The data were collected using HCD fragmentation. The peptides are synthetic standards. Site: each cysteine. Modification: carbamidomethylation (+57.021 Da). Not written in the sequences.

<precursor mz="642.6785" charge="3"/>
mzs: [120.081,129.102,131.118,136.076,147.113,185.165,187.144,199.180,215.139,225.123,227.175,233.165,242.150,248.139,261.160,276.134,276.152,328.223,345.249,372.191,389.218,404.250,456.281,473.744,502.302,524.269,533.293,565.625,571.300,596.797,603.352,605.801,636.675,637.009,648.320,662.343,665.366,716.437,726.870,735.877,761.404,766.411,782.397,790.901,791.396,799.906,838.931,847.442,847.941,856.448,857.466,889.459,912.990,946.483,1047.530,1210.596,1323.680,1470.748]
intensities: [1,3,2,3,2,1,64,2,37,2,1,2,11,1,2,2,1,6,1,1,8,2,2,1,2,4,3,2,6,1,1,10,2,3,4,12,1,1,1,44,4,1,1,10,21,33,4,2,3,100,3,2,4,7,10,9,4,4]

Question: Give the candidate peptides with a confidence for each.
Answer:
- TLLQFLYTGQLDEKEK | 99%

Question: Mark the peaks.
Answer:
y1 147.113
y2 276.152
y3 404.250
y4 533.293
y5 648.320
y6 761.404
y7 889.459
y8 946.483
y8^2+ 473.744
y9 1047.530
y9^2+ 524.269
y10 1210.596
y10^2+ 605.801
y11 1323.680
y11^2+ 662.343
y12 1470.748
y12^2+ 735.877
y13^2+ 799.906
y14^2+ 856.448
y14^3+ 571.300
y15^2+ 912.990
b2 215.139
b3 328.223
b4 456.281
b5 603.352
b6 716.437
y1-H2O 129.102
y10-H2O^2+ 596.797
y12-H2O^2+ 726.870
y13-H2O^2+ 790.901
y13-NH3^2+ 791.396
y14-H2O^2+ 847.442
y14-NH3^2+ 847.941
a2 187.144
parent-H2O^3+ 636.675
parent-NH3^3+ 637.009
int(LL-CO) 199.180
int(LL) 227.175
int(FL-CO) 233.165
int(LQ) 242.150
int(QF-CO) 248.139
int(FL) 261.160
int(QF) 276.134
int(LQF) 389.218
int(LLQF) 502.302
imm F 120.081
imm Y 136.076